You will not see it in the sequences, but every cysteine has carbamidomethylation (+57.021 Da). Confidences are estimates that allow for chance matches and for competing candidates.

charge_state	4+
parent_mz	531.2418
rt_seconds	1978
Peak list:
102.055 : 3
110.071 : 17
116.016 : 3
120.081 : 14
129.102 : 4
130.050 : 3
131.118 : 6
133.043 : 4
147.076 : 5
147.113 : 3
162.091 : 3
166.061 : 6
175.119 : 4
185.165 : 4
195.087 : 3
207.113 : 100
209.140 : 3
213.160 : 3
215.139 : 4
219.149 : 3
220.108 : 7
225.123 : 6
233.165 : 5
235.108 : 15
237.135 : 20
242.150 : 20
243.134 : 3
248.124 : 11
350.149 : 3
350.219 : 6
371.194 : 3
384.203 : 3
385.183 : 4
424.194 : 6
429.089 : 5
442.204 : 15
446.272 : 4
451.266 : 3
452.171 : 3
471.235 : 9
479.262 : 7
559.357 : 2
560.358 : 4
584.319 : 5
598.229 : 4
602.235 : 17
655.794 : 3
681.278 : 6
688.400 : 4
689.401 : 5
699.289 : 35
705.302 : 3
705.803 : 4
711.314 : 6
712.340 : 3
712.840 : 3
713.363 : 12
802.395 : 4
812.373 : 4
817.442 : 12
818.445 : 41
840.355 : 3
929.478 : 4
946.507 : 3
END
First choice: SFVHLEPM(+15.99)SHELPCGHTQ
How sure: 99%
Formula: C91H136N26O29S2
Explained intensity: 69%
Backbone bonds with an ion: 11 of 17
Source protein: Alpha-2-macroglobulin (A2M, P01023)
Protein positions: 457-474
Assignments:
a_2+	207.113
y_6+	699.289
int VH	237.135
y_5+	602.235
H immonium	110.071
y_4+	442.204
b_2+	235.108
F immonium	120.081
b_6+	713.363
y_2+	248.124
b_4+	471.235
int VHLE	479.262
y_4-H2O+	424.194
int PM(+15.99)SHEL	711.314
int LE-H2O	225.123
y_6-H2O+	681.278
int VHL	350.219
b_5+	584.319
y_1+	147.076
y_7+	812.373
int PM(+15.99)SHE	598.229
y_3+	385.183
C(cam) immonium	133.043
int LE-CO	215.139
y_12++ iso1	705.803
b_12++ iso1	712.840
int GH	195.087
int FVH	384.203
E immonium	102.055
y_1-NH3+	130.050
y_6++	350.149
int LE	243.134
b_12++	712.340
b_11++	655.794
int VH-CO	209.140
int PCGH	452.171
y_12++	705.302

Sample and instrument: Organism of origin: Homo sapiens. Sample conditions: clinical group: histologically normal; time: adult; material: monocytes; extract: SDS-PAGE gel protein fractionation; method: gel fractionation, LTQ Orbitrap Velos; fraction: 22. Which fragmentation method? HCD.